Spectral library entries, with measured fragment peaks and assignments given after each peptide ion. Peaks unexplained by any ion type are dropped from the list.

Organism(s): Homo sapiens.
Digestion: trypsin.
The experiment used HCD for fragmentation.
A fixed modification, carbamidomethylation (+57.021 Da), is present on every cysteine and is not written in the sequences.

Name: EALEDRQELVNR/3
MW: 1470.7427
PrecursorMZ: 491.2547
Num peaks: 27
101.071 11 imm(Q)
102.056 65 a1
112.087 22 imm(R-NH3)
157.109 17 y1-H2O
158.092 12 y1-NH3
173.092 44 a2
175.119 95 y1
183.076 20 b2-H2O
201.087 10 b2
215.140 9 internal LE-CO
243.134 20 internal LE
272.135 32 y2-NH3
289.160 23 y2
371.207 7 y3-NH3
388.229 51 y3
449.246 21 y7-NH3++
457.761 67 y7++
501.314 50 y4
506.766 23 y8-NH3++
515.276 78 y8++
570.789 33 y9-H2O++
571.289 35 y9-NH3++
579.797 100 y9++
630.356 10 y5
636.333 37 y10++
741.391 10 y6-NH3
758.411 8 y6
Conf.: 99%

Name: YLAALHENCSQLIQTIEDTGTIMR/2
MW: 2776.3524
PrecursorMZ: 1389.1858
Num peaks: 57
110.072 18 imm(H)
136.076 8 imm(Y)
175.119 27 y1
249.160 11 a2
251.151 6 internal LH
256.167 8 internal LAA
267.109 9 internal HE
277.154 16 b2
306.161 13 y2
348.192 29 b3
369.250 6 internal LAAL
381.151 7 internal HEN
391.234 11 a4
419.227 35 b4
504.318 10 a5
532.314 16 b5
577.313 19 y5
641.377 22 a6
669.372 44 b6
678.360 100 y6
770.419 8 a7
793.388 32 y7
798.414 46 b7
912.458 18 b8
922.431 42 y8
1035.513 23 y9
1072.486 17 b9
1115.024 14 y19-NH3++
1123.530 47 y19++
1136.561 45 y10
1159.524 8 b10
1180.072 13 b21++
1180.574 22 b21++ isotope
1215.599 16 y21++
1242.599 7 y22-NH3++
1247.599 18 y11-NH3
1251.109 13 y22++
1251.610 22 y22++ isotope
1264.620 65 y11
1269.566 8 b11-H2O
1287.578 17 b11
1372.662 12 a12
1377.705 36 y12
1380.181 22 prec-H2O++
1380.677 57 prec-NH3++
1400.665 28 b12
1490.789 26 y13
1513.749 29 b13
1618.850 10 y14
1641.806 12 b14
1705.877 17 y15
1865.911 12 y16
1979.958 26 y17
2091.979 6 y18-NH3
2100.016 8 b18
2109.000 22 y18
2246.064 10 y19
Conf.: 99%